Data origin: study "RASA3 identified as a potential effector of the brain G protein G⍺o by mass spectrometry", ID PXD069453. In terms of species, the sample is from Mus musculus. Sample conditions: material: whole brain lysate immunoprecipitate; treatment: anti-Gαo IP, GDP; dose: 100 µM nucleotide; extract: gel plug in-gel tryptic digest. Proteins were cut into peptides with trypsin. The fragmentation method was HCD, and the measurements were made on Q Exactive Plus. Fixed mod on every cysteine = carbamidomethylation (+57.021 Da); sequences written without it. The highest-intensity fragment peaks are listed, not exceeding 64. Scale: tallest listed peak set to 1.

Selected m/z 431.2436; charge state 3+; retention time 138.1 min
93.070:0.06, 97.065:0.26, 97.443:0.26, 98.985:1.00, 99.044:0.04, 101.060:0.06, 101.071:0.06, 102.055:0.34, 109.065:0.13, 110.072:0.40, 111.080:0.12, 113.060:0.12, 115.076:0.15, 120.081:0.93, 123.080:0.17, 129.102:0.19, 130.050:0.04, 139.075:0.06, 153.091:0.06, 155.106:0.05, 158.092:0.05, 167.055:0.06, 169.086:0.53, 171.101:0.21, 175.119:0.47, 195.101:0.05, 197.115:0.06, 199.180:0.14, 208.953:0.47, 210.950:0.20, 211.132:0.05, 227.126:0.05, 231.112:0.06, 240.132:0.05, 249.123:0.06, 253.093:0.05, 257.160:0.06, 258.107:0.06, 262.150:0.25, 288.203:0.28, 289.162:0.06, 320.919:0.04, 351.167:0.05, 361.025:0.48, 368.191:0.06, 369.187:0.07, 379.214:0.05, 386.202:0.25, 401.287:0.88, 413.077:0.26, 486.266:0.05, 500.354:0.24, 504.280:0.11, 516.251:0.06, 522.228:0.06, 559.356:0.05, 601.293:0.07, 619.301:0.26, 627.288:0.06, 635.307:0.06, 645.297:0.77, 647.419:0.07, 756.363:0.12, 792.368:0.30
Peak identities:
y1 +R	175.119
y2 +I	288.203
y3 +L	401.287
y4 +V	500.354
y5 +F	647.419
b1 +(ac)-S	130.050
b5	645.297
b6 +F	792.368
y1-NH3	158.092
b5-H2O	627.288
a1	102.055
a2	249.123
RPD internal	369.187
imm(F)	120.081
Possible sequences:
  (ac)-SFRPDFVLIR | likely
Neutral mass: 1290.709 Da